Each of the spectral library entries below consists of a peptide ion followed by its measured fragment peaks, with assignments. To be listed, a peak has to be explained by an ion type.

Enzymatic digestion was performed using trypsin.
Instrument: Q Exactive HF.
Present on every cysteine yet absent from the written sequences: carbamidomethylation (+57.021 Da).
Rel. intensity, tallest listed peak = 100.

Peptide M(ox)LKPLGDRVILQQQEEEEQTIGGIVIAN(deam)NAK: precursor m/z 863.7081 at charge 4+
[129.102,27.0] = y1-H2O+ | [147.112,4.8] = y1+ |
[218.150,6.6] = y2+ | [228.134,6.5] = int(IGG) |
[233.131,10.0] = a2+ | [240.097,6.0] = int(QE-H2O) |
[241.081,7.6] = int(EE-H2O) | [258.108,5.1] = int(QE) |
[259.092,9.8] = int(EE) | [261.126,8.1] = b2+ |
[327.202,6.6] = int(GGIV) | [332.192,25.9] = y3+ |
[447.218,31.8] = y4+ | [518.256,46.7] = y5+ |
[570.332,17.7] = b10++ | [626.874,16.7] = b11++ |
[631.339,41.3] = y6+ | [690.903,21.0] = b12++ |
[730.407,56.5] = y7+ | [754.933,15.3] = b13++ |
[794.735,31.0] = b20+++ | [795.069,51.5] = b20+++ M+1 |
[818.961,16.7] = b14++ | [843.492,9.3] = y8+ |
[859.455,6.4] = precursor-NH3++++ | [859.706,5.9] = precursor-NH3++++ M+1 |
[883.484,18.3] = b15++ | [883.984,26.9] = b15++ M+1 |
[900.513,33.4] = y9+ | [948.004,30.5] = b16++ |
[957.534,100.0] = y10+ | [1012.526,32.4] = b17++ |
[1013.026,49.4] = b17++ M+1 | [1068.543,7.3] = b18-NH3++ |
[1070.618,15.6] = y11+ | [1077.046,32.1] = b18++ |
[1077.547,48.6] = b18++ M+1 | [1141.075,16.0] = b19++ |
[1171.666,9.9] = y12+ | [1182.594,27.9] = b20-H2O++ |
[1183.095,50.0] = b20-NH3++ | [1191.598,12.3] = b20++ |
[1305.162,9.3] = b23++ | [1305.664,17.3] = b23++ M+1
Chance of being right: 95%
Lower-ranked matches: M(ox)LKPLGDRVILQQQEEEEQTIGGIVIANN(deam)AK - 5%